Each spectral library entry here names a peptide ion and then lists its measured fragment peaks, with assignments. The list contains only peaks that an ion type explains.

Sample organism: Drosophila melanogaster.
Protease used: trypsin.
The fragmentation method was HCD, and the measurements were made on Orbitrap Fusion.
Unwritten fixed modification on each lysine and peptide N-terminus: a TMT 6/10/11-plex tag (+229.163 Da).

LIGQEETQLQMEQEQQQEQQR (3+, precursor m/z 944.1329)
peak 175.119 / 415 (y1)
peak 212.103 / 149 (int(TQ-18))
peak 230.113 / 273 (int(TQ))
peak 230.170 / 347 (intact tag)
peak 240.098 / 451 (int(QE-18))
peak 241.082 / 247 (int(EE-18))
peak 242.150 / 189 (int(QL))
peak 257.124 / 134 (int(QQ))
peak 258.108 / 271 (int(QE))
peak 259.092 / 108 (int(EE))
peak 286.150 / 123 (y2-17)
peak 303.177 / 267 (y2)
peak 315.259 / 151 (a1)
peak 343.254 / 532 (b1)
peak 368.156 / 246 (int(QEQ-18))
peak 386.166 / 144 (int(QEQ))
peak 389.148 / 125 (int(QME))
peak 414.209 / 121 (y3-17)
peak 431.235 / 445 (y3)
peak 456.337 / 766 (b2)
peak 513.359 / 369 (b3)
peak 560.278 / 435 (y4)
peak 613.422 / 160 (a4)
peak 641.417 / 916 (b4)
peak 671.309 / 125 (y5-17)
peak 688.336 / 438 (y5)
peak 742.465 / 171 (a5)
peak 770.460 / 996 (b5)
peak 799.366 / 146 (y6-17)
peak 816.395 / 376 (y6)
peak 871.508 / 167 (a6)
peak 899.502 / 1000 (b6)
peak 927.426 / 180 (y7-17)
peak 972.555 / 102 (a7)
peak 982.539 / 229 (b7-18)
peak 1000.550 / 497 (b7)
peak 1073.495 / 397 (y8)
peak 1100.613 / 168 (a8)
peak 1110.597 / 198 (b8-18)
peak 1128.608 / 783 (b8)
peak 1184.529 / 185 (y9-17)
peak 1201.553 / 329 (y9)
peak 1241.692 / 283 (b9)
peak 1313.580 / 114 (y10-17)
peak 1330.596 / 302 (y10)
peak 1369.750 / 183 (b10)
peak 1461.636 / 287 (y11)
peak 1572.674 / 104 (y12-17)
peak 1589.695 / 116 (y12)
How sure: 99%

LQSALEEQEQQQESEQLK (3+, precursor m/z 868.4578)
peak 230.113 / 48 (int(EQ-28))
peak 230.170 / 839 (intact tag)
peak 240.097 / 530 (int(EQ-18))
peak 241.081 / 264 (int(EE-18))
peak 257.124 / 138 (int(QQ))
peak 258.108 / 249 (int(EQ))
peak 259.092 / 53 (int(EE))
peak 315.259 / 69 (a1)
peak 343.253 / 164 (b1)
peak 368.155 / 153 (int(QEQ-18))
peak 369.140 / 173 (int(EEQ-18))
peak 376.275 / 1000 (y1)
peak 386.167 / 57 (int(QEQ))
peak 387.150 / 53 (int(EEQ))
peak 471.312 / 272 (b2)
peak 489.359 / 474 (y2)
peak 530.348 / 50 (a3)
peak 540.333 / 59 (b3-18)
peak 558.344 / 254 (b3)
peak 600.390 / 133 (y3-17)
peak 611.370 / 86 (b4-18)
peak 617.417 / 316 (y3)
peak 629.381 / 785 (b4)
peak 714.471 / 70 (a5)
peak 728.450 / 61 (y4-18)
peak 742.465 / 733 (b5)
peak 746.460 / 179 (y4)
peak 833.492 / 531 (y5)
peak 843.512 / 118 (a6)
peak 871.508 / 810 (b6)
peak 944.523 / 82 (y6-18)
peak 962.535 / 298 (y6)
peak 972.556 / 94 (a7)
peak 1000.550 / 465 (b7)
peak 1073.566 / 77 (y7-17)
peak 1090.592 / 146 (y7)
peak 1100.615 / 59 (a8)
peak 1128.608 / 244 (b8)
peak 1201.628 / 53 (y8-17)
peak 1257.651 / 179 (b9)
peak 1258.654 / 206 (b9 M+1)
peak 1385.708 / 66 (b10)
peak 1386.712 / 75 (b10 M+1)
How sure: 99%

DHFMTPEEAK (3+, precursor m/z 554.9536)
peak 120.081 / 447 (imm. F)
peak 171.112 / 15 (int(TP-28))
peak 199.107 / 169 (int(TP))
peak 227.102 / 152 (int(PE))
peak 230.170 / 231 (intact tag)
peak 241.631 / 193 (b2^2+)
peak 285.134 / 13 (int(HF))
peak 306.160 / 17 (b3-18^2+)
peak 315.165 / 281 (b3^2+)
peak 328.150 / 18 (int(TPE))
peak 345.196 / 385 (b1)
peak 356.144 / 57 (int(PEE))
peak 376.275 / 293 (y1)
peak 380.685 / 50 (b4^2+)
peak 392.723 / 26 (y5-18^2+)
peak 401.728 / 108 (y5^2+)
peak 422.203 / 152 (b5-18^2+)
peak 427.181 / 18 (int(PEEA))
peak 431.209 / 26 (b5^2+)
peak 447.312 / 372 (y2)
peak 454.260 / 41 (a2)
peak 464.244 / 49 (b2-18)
peak 482.255 / 1000 (b2)
peak 558.343 / 66 (y3-18)
peak 576.354 / 469 (y3)
peak 601.328 / 94 (a3)
peak 611.312 / 22 (b3-18)
peak 629.323 / 320 (b3)
peak 687.386 / 112 (y4-18)
peak 705.396 / 328 (y4)
peak 732.368 / 56 (a4)
peak 760.363 / 167 (b4)
peak 784.438 / 17 (y5-18)
peak 802.449 / 523 (y5)
peak 833.416 / 45 (a5)
peak 843.400 / 86 (b5-18)
peak 861.411 / 68 (b5)
peak 903.497 / 56 (y6)
How sure: 99%

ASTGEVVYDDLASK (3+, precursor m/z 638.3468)
peak 136.076 / 344 (imm. Y)
peak 201.123 / 36 (int(EV-28))
peak 229.118 / 19 (int(EV))
peak 230.170 / 260 (intact tag)
peak 235.144 / 55 (int(VY-28))
peak 251.102 / 34 (int(YD-28))
peak 263.139 / 31 (int(VY))
peak 273.212 / 19 (a1)
peak 279.097 / 83 (int(YD))
peak 301.207 / 50 (b1)
peak 344.145 / 17 (int(DDL))
peak 376.275 / 349 (y1)
peak 378.165 / 23 (int(VYD))
peak 388.239 / 37 (b2)
peak 394.124 / 202 (int(YDD))
peak 445.297 / 19 (y2-18)
peak 463.307 / 708 (y2)
peak 489.287 / 55 (b3)
peak 493.192 / 32 (int(VYDD))
peak 516.334 / 40 (y3-18)
peak 534.345 / 652 (y3)
peak 546.308 / 91 (b4)
peak 647.356 / 125 (a5)
peak 647.429 / 143 (y4)
peak 675.351 / 1000 (b5)
peak 746.424 / 130 (a6)
peak 756.409 / 19 (b6-18)
peak 762.456 / 111 (y5)
peak 774.419 / 988 (b6)
peak 845.493 / 42 (a7)
peak 859.473 / 21 (y6-18)
peak 873.488 / 509 (b7)
peak 877.483 / 125 (y6)
peak 1022.535 / 17 (y7-18)
peak 1036.551 / 23 (b8)
peak 1040.546 / 79 (y7)
peak 1151.577 / 23 (b9)
peak 1266.605 / 153 (b10)
How sure: 99%

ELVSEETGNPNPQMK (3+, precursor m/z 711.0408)
peak 184.108 / 69 (int(NP-28))
peak 198.123 / 32 (int(PQ-28))
peak 212.102 / 221 (int(NP))
peak 217.081 / 24 (int(SE))
peak 226.118 / 127 (int(PQ))
peak 230.170 / 311 (intact tag)
peak 273.118 / 32 (int(TGN))
peak 331.217 / 24 (a1)
peak 358.203 / 63 (y4-17^2+)
peak 359.212 / 141 (b1)
peak 366.716 / 265 (y4^2+)
peak 376.274 / 313 (y1)
peak 444.301 / 39 (a2)
peak 472.267 / 23 (y6^2+)
peak 472.295 / 255 (b2)
peak 507.315 / 472 (y2)
peak 543.369 / 44 (a3)
peak 571.364 / 412 (b3)
peak 618.346 / 97 (y3-17)
peak 635.373 / 178 (y3)
peak 640.385 / 65 (b4-18)
peak 658.395 / 182 (b4)
peak 714.414 / 22 (y4-18)
peak 732.426 / 1000 (y4)
peak 759.443 / 55 (a5)
peak 769.427 / 54 (b5-18)
peak 787.438 / 297 (b5)
peak 829.442 / 24 (y5-17)
peak 846.468 / 77 (y5)
peak 888.486 / 52 (a6)
peak 916.480 / 293 (b6)
peak 943.521 / 117 (y6)
peak 989.533 / 23 (a7)
peak 999.517 / 34 (b7-18)
peak 1017.528 / 111 (b7)
peak 1056.538 / 59 (b8-18)
peak 1074.549 / 156 (b8)
peak 1160.597 / 86 (a9)
peak 1170.581 / 25 (b9-18)
peak 1171.566 / 46 (b9-17)
peak 1188.591 / 254 (b9)
How sure: 99%